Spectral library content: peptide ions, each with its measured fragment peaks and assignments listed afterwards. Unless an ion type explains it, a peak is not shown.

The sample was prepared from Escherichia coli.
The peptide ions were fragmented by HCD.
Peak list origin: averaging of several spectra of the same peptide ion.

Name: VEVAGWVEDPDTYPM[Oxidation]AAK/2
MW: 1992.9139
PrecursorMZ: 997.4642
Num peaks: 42
143.118 5 int. VA-CO
147.113 12 y1+
159.092 31 imm W
171.113 8 int. VA
201.123 33 a2+
216.114 6 int. GW-CO
218.150 11 y2+
228.134 13 int. VAG
229.118 100 b2+
244.109 20 int. GW
245.095 8 int. PM[Oxidation]
282.145 5 int. EVA-H2O
289.187 8 y3+
300.156 8 int. EVA
315.145 24 int. AGW
316.133 9 int. PM[Oxidation]A
328.187 39 b3+
343.176 9 int. GWV
344.145 5 int. VED
357.177 17 int. EVAG
387.169 9 int. PM[Oxidation]AA
399.223 8 b4+
456.245 10 b5+
469.280 47 y5-CH4SO+
472.219 5 int. GWVE
533.276 82 y5+
624.315 5 b6-H2O+
632.341 9 y6-CH4SO+
696.341 11 y6+
733.389 8 y7-CH4SO+
741.393 9 b7+
797.386 14 y7+
945.468 37 y9-CH4SO+
1009.466 62 y9+
1060.496 9 y10-CH4SO+
1124.494 18 y10+
1189.540 16 y11-CH4SO+
1253.538 31 y11+
1288.607 16 y12-CH4SO+
1352.605 27 y12+
1531.709 8 y14-CH4SO+
1595.704 12 y14+
Certainty: high, 99%

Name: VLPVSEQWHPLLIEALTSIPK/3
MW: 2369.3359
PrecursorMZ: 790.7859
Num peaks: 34
169.133 71 int. PV-CO
173.128 36 int. SI-CO
185.129 6 int. AL
185.165 73 a2+
197.128 37 int. PV
201.123 13 int. SI
213.160 28 b2+
215.139 9 int. LT
226.155 14 y2-H2O+
243.134 6 int. IE
244.165 100 y2+
284.160 10 int. PVS
310.212 6 b3+
324.228 6 int. PLL
345.140 6 int. SEQ
357.249 5 y3+
413.202 5 int. PVSE
444.282 5 y4+
541.262 9 int. PVSEQ
545.330 7 y5+
647.902 9 y12++
658.414 6 y6+
720.069 37 y19+++
727.340 10 int. PVSEQW
729.452 9 y7+
858.490 17 y8+
938.020 5 y16++
971.578 14 y9+
981.539 60 y17++
1031.073 17 y18++
1079.601 42 y19++
1084.668 13 y10+
1294.800 38 y12+
1431.852 9 y13+
Certainty: high, 99%

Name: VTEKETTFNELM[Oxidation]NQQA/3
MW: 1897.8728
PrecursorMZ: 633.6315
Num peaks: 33
120.079 100 imm F
173.126 45 a2+
183.111 17 b2-H2O+
200.101 49 y2-H2O+
201.085 48 y2-NH3+
201.121 44 b2+
218.111 26 y2+
226.080 21 int. NE-H2O
243.107 27 int. NQ
244.090 20 int. NE
261.123 12 int. LM[Oxidation]
262.083 27 int. M[Oxidation]N
262.115 13 int. FN
312.154 15 b3-H2O+
328.159 11 y3-H2O+
329.142 20 y3-NH3+
357.175 12 int. NEL
386.195 11 b7-H2O++
390.141 29 int. M[Oxidation]NQ
443.182 19 y4-NH3+
503.227 15 int. LM[Oxidation]NQ
569.289 15 b5-H2O+
587.297 22 b5+
590.278 38 b10++
688.338 24 b6+
720.331 16 y6+
771.378 41 b7-H2O+
789.389 61 b7+
918.452 20 b8-H2O+
936.454 37 b8+
1050.501 17 b9+
1179.538 20 b10+
1180.544 20 b10+ iso1
Certainty: high, 99%

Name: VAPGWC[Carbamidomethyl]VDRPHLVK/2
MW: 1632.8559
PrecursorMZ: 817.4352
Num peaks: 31
129.102 15 y1-H2O+
130.086 7 y1-NH3+
143.118 20 a2+
147.113 21 y1+
155.081 13 int. PG
159.092 26 imm W
171.113 16 b2+
226.118 3 int. APG
235.119 6 int. PH
246.181 23 y2+
341.160 16 int. PGW
359.264 14 y3+
501.191 9 int. PGWC[Carbamidomethyl]
593.374 14 y5+
600.260 4 int. PGWC[Carbamidomethyl]V
638.306 3 b11++
655.344 5 y10++
694.846 6 b12++
715.286 23 int. PGWC[Carbamidomethyl]VD
723.378 4 y12-H2O++
723.871 7 y12-NH3++
732.382 100 y12++
749.478 34 y6+
767.901 11 y13++
864.505 16 y7+
963.573 16 y8+
1041.493 6 b9+
1123.605 31 y9+
1309.680 5 y10+
1366.702 13 y11+
1463.750 19 y12+
Certainty: high, 99%